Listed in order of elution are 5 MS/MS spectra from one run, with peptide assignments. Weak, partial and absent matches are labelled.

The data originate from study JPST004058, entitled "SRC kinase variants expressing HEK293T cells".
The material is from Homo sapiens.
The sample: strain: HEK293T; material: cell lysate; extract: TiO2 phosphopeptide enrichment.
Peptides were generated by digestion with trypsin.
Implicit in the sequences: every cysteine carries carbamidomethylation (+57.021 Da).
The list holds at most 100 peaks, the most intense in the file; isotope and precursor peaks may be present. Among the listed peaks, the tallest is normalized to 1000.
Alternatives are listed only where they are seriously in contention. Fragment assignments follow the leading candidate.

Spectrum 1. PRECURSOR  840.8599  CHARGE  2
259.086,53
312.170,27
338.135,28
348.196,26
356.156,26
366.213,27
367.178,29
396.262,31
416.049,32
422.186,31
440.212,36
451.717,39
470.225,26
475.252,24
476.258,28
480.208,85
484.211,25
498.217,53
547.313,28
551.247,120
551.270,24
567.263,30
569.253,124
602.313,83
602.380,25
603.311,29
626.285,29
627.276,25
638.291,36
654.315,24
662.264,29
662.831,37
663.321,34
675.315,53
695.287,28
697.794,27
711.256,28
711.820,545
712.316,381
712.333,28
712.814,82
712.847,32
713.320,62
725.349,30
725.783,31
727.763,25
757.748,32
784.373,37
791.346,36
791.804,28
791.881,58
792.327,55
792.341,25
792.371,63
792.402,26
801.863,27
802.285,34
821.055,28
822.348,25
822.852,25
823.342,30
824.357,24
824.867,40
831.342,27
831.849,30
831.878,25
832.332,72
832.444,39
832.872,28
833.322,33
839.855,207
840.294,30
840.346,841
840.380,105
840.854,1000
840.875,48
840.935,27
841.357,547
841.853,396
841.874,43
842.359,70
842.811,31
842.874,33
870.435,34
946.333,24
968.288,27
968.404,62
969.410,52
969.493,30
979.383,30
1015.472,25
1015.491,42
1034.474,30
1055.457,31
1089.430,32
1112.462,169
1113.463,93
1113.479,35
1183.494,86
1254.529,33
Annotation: b3-18 338.14; a5 470.23; b5-18 480.21; b5 498.22; b6-18 551.25; b6 569.25; y6 602.31; y16-98^2 662.83; y16^2 711.82; y16^2+i 712.32; y16^2+2i 712.81; y16^2+3i 713.32; precursor^2 840.85; precursor^2+i 841.36; precursor^2+2i 841.85; precursor^2+3i 842.36; y10-98 870.44; y10 968.40; y10+i 969.41; y12 1112.46; y12+i 1113.46; y13 1183.49; y14 1254.53
Leading candidate: EEPAAAGSGAAS(ph)PSAAEK
Est. probability: 0.90
Competing matches: -
Mods: phosphorylation on S12 | Backbone bonds with an ion: 6 of 17 | Organism: Homo sapiens

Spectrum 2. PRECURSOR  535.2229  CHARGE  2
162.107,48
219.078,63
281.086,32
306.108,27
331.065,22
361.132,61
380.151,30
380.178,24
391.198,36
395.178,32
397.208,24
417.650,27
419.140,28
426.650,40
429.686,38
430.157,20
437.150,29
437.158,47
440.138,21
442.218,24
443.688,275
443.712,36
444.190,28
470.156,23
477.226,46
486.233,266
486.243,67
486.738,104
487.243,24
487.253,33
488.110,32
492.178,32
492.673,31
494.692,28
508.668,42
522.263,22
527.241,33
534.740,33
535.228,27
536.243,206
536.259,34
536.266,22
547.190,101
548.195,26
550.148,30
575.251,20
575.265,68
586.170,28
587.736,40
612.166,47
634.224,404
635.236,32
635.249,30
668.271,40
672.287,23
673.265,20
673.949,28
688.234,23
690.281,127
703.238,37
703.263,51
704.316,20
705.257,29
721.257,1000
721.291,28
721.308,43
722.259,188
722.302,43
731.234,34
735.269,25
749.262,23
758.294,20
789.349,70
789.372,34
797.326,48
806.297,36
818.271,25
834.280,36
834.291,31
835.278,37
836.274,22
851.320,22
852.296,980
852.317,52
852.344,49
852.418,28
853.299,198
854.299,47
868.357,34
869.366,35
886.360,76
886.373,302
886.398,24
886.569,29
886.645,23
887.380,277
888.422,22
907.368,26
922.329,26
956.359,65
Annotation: b2 281.09; b3 380.15; y6^2 395.18; b4-98 397.21; y7-98^2 429.69; y7-17^2 470.16; precursor-98^2 486.23; precursor-98^2+i 486.74; precursor-98^2+2i 487.24; y4 575.27; y5-18 672.29; y5-17 673.27; y5 690.28; y6 789.35; y7 956.36
Leading candidate: LS(ph)VDY(ph)GKK
Est. probability: 0.90
Competing matches: -
Mods: phosphorylation on S2 and phosphorylation on Y5 | Backbone bonds with an ion: 4 of 7

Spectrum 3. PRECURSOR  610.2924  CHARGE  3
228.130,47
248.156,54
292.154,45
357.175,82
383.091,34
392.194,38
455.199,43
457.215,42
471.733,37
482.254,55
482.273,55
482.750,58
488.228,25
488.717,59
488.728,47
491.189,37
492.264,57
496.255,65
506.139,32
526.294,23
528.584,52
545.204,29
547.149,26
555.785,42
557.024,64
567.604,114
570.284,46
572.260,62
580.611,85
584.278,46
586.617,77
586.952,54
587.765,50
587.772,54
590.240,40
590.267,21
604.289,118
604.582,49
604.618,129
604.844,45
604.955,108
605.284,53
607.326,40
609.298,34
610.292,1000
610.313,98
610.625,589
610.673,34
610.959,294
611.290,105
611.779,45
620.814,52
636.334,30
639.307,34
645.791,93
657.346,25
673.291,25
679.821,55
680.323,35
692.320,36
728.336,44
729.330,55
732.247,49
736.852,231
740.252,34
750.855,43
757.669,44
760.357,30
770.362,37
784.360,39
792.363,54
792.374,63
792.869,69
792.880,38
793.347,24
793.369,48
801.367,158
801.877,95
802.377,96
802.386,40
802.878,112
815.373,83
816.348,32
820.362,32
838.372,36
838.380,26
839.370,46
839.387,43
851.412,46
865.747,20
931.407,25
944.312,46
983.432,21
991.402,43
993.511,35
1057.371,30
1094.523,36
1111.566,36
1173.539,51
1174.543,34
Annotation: b3 228.13; y2 248.16; b4 357.18; y7^2 488.23; y3 491.19; b10^2 496.26; y14^3 567.60; int. PTHFT 584.28; y4 590.27; precursor-18^3 604.29; precursor^3 610.29; precursor^3+i 610.63; precursor^3+2i 610.96; precursor^3+3i 611.29; b7-17 639.31; y5-18 673.29; y11^2 679.82; y11^2+i 680.32; y12-17^2 728.34; y12^2 736.85; y13-18^2 792.36; y13-17^2 792.87; y13-17^2+i 793.37; y13^2 801.37; y6-18 820.36; y6 838.37; y9 1173.54; y9+i 1174.54
Leading candidate: AGVENGKPTHFTVY(ph)TK
Est. probability: 0.99
Competing matches: -
Mods: phosphorylation on Y14 | Backbone bonds with an ion: 10 of 15 | Organism: Homo sapiens

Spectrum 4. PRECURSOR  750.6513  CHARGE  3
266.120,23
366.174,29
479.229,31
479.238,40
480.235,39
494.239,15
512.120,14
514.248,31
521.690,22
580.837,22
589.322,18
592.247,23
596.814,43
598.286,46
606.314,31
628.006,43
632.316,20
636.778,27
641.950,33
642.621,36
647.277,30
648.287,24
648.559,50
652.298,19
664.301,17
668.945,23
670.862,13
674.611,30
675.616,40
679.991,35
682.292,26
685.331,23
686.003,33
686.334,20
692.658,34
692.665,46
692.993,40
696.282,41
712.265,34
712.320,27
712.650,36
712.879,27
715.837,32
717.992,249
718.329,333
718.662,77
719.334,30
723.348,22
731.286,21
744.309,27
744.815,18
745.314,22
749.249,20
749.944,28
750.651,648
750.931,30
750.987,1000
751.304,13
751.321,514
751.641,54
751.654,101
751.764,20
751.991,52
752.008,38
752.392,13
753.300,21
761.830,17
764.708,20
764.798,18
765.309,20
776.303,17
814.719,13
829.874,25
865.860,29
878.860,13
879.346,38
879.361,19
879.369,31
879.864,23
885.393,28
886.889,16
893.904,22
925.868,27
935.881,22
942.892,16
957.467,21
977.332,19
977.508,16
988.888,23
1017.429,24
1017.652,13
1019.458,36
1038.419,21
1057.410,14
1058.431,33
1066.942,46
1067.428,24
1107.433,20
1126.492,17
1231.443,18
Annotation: b3 366.17; y8^2 479.23; b9-98^2 479.24; b4 494.24; y17^3 674.61; precursor-98^3 717.99; precursor-98^3+i 718.33; precursor-98^3+2i 718.66; y6 723.35; precursor^3 750.65; precursor^3+i 750.99; precursor^3+2i 751.32; precursor^3+3i 751.65; y15-98^2 829.87; y15^2 878.86; y15^2+i 879.36; y15^2+2i 879.86; y16-98^2 893.90; y16^2 942.89; y8 957.47; b18^2 1038.42; y9-17 1107.43; b10 1126.49
Leading candidate: DLHQPSLS(ph)PAS(ph)PHSQGFER
Est. probability: 0.60
Competing matches: DLHQPS(ph)LSPAS(ph)PHSQGFER (0.20); DLHQPS(ph)LS(ph)PASPHSQGFER (0.05)
Localization is not certain.
Organism: Homo sapiens

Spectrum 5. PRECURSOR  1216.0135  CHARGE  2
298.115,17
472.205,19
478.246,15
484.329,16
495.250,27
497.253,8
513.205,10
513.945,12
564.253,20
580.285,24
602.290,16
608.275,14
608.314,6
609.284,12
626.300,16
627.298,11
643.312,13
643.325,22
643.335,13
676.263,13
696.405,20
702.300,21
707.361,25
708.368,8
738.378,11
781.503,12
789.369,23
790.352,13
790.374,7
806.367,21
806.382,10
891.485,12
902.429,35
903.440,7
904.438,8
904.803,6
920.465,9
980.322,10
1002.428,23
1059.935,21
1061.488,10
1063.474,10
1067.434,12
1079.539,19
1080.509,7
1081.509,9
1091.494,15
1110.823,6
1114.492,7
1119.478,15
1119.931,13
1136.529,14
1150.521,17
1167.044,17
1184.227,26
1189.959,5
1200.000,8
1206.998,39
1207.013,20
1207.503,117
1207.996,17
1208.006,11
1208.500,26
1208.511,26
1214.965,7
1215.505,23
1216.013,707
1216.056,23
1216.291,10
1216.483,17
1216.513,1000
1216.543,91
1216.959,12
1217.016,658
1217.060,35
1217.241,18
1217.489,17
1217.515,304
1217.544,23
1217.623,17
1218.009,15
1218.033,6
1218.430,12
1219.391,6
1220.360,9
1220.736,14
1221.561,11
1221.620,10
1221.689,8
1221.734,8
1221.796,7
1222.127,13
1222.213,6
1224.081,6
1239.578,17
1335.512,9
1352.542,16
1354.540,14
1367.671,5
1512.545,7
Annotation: b2-17 298.12; y4 478.25; b4-17 513.21; b5-17 626.30; b5-17+i 627.30; b5 643.33; y7 707.36; y7+i 708.37; b6-17 789.37; b6-17+i 790.37; b6 806.38; b7-17 902.43; b8-18 1061.49; b9-17 1119.48; b9 1136.53; precursor-98^2 1167.04; precursor-18^2 1207.01; precursor-17^2 1207.50; precursor-17^2+i 1208.00; precursor-17^2+i 1208.01; precursor-17^2+2i 1208.50; precursor-17^2+2i 1208.51; precursor^2 1216.01; y12-17 1335.51; y12 1352.54; y13 1512.55
Leading candidate: QWNTLYLCGTDEY(ph)GTATETK
Est. probability: 0.50
Competing matches: QWNTLYLCGT(ph)DEYGTATETK (0.35)
Localization is not certain.
Organism: Homo sapiens